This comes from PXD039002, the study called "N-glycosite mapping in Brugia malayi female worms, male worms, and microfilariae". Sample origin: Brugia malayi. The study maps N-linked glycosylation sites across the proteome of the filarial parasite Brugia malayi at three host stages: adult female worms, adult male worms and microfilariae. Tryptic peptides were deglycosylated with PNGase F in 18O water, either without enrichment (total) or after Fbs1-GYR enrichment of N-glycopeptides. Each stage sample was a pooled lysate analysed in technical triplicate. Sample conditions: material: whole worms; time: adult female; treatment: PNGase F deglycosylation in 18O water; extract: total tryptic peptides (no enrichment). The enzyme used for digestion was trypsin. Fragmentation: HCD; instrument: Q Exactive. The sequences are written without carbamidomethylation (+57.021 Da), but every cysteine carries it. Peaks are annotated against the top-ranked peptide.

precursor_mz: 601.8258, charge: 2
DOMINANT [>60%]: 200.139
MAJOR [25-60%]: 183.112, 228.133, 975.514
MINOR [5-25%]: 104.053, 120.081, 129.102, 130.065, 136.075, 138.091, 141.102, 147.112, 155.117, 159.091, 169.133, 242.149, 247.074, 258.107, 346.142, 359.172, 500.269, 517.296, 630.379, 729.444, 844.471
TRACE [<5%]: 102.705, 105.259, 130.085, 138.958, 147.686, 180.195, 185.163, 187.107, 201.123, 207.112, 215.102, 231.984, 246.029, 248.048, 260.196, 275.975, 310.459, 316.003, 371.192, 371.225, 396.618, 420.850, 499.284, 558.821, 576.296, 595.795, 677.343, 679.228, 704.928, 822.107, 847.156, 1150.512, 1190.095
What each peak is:
- y1+, 147.112
- y2+, 260.196
- y4+, 517.296
- y5+, 630.379
- y6+, 729.444
- y7+, 844.471
- y8+, 975.514
- b2+, 228.133
- b3+, 359.172
- y1-H2O+, 129.102
- y1-NH3+, 130.085
- y3-H2O+, 371.225
- y4-H2O+, 499.284
- y4-NH3+, 500.269
- a2+, 200.139
- int. DV-CO, 187.107
- int. DV, 215.102
- int. IQ, 242.149
- int. MD, 247.074
- int. QE, 258.107
- int. MDV, 346.142
- int. IQE, 371.192
- Imm-M, 104.053
Leading candidate: NLMDVIQEIK (0.99)
Modifications: none | Molecular formula: C52H91N13O17S | Monoisotopic mass: 1201.6377 Da | Error: -0.5 ppm | Measured neutral mass: 1201.637 Da